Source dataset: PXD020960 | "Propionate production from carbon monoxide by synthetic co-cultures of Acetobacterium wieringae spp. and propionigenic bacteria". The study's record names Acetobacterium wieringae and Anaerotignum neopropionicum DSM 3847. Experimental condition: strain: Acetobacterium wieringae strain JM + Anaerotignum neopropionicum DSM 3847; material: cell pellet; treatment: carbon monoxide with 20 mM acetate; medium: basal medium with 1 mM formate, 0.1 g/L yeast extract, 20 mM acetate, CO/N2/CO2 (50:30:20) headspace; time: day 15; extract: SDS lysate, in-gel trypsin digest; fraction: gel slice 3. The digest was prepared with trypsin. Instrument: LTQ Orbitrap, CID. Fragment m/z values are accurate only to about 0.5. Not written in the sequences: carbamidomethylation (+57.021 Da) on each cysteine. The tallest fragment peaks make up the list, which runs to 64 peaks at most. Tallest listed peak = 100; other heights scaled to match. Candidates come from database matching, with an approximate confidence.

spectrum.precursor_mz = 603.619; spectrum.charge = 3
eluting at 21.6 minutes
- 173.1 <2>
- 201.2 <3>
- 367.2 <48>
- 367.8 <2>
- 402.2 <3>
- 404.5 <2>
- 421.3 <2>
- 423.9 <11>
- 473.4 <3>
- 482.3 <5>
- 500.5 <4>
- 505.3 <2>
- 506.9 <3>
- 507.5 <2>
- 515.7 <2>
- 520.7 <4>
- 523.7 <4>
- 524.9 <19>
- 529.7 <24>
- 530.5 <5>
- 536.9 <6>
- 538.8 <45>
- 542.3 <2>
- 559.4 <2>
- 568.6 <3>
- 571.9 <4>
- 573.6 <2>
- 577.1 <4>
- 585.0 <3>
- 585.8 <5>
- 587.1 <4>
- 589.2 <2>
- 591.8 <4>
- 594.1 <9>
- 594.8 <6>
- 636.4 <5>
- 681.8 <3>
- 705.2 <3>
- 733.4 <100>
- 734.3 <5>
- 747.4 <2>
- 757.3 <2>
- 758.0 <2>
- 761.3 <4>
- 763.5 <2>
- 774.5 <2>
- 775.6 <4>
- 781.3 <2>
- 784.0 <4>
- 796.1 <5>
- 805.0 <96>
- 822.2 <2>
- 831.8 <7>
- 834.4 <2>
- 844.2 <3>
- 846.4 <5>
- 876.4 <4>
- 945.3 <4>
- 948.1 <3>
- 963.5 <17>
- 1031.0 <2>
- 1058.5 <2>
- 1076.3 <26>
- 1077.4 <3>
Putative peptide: SLSCEKEELPECVTK
Certainty: confident, 99%
Competing matches: none
Molecular formula: C74H125N19O29S2
Share of listed intensity explained: 70%
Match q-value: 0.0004
Observed mass: 1807.835 Da
Explained peaks: 201.2 -> b2, 367.2 -> y6^2, 423.9 -> y7^2, 482.3 -> b8^2, 529.7 -> b9-H2O^2, 538.8 -> b9^2, 636.4 -> y5, 705.2 -> b6, 733.4 -> y6, 734.3 -> y6 iso1, 805.0 -> y13^2, 834.4 -> b7, 846.4 -> y7, 963.5 -> b8, 1076.3 -> b9, 1077.4 -> b9 iso1